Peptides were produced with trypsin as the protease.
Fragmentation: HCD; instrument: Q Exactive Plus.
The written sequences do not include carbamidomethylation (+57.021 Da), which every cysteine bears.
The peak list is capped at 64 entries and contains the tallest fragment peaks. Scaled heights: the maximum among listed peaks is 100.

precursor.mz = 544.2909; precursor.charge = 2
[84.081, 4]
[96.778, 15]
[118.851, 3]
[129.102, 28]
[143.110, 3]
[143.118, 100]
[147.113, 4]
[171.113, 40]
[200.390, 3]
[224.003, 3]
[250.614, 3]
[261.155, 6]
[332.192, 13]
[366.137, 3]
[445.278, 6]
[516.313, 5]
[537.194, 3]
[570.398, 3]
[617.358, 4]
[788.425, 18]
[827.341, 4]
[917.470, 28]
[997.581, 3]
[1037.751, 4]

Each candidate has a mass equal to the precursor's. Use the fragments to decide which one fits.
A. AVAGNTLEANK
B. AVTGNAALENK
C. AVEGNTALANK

C
How many b and y ions match? 5 for A, 4 for B and 9 for C.

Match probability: 99%
Peak labels:
  147.113 y1+
  261.155 y2+
  332.192 y3+
  445.278 y4+
  516.313 y5+
  617.358 y6+
  788.425 y8+
  917.470 y9+
  171.113 b2+
  129.102 y1-H2O+
  143.118 a2+
  84.081 K-NH3 immonium